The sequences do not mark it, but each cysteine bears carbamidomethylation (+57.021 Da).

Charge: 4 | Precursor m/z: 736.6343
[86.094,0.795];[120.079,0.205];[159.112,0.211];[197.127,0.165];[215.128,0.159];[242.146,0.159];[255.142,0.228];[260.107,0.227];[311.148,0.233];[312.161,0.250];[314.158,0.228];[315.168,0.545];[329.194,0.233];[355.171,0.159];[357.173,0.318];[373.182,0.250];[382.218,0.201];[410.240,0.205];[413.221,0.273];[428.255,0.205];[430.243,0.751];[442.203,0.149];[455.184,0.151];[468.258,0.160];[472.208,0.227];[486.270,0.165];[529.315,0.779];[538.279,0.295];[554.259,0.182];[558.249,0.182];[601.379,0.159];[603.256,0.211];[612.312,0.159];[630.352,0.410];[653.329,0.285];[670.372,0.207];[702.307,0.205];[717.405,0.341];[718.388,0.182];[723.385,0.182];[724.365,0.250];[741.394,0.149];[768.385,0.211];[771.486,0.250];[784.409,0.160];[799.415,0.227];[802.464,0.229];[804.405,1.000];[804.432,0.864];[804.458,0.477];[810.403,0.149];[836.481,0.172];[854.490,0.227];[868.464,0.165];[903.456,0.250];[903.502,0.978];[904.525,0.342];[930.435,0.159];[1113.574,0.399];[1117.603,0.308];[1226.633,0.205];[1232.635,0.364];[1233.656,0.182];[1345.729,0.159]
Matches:
* SVQIQNALGSDIIMQLDDVVSSTVTGPR	99%
Mods: none; Molecular formula: C124H211N35O45S; Precursor error: +2.1 ppm; Bonds covered: 17 of 27; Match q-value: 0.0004; Protein match: Queuine tRNA-ribosyltransferase catalytic subunit 1 (QTRT1, Q9BXR0); Position in protein: 143-170; Protein's organism: Homo sapiens; Neutral mass: 2942.508 Da
Peak labels:
  903.50 y9
  804.43 y8
  86.09 immonium L/I
  529.32 y5
  430.24 y4
  315.17 b3
  630.35 y6
  1113.57 b11
  1232.64 y12
  717.41 y7
  1117.60 y11
  653.33 b6-NH3
  413.22 y4-NH3
  312.16 y3-NH3
  724.37 b7-NH3
  329.19 y3
  255.14 y2-NH3
  260.11 internal MQ
  472.21 internal QLDD
  854.49 b8
  159.11 a2
  670.37 b6
  428.26 b4
  410.24 b4-H2O
  1226.63 b12
  723.39 b7-H2O
  836.48 b8-H2O
  1345.73 y13
  741.39 b7

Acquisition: The sample under study is from Homo sapiens. Sample conditions: material: induced pluripotent stem cells; strain: 32R1-P32. The proteins were cleaved with trypsin. What were the spectra measured on? TripleTOF 5600.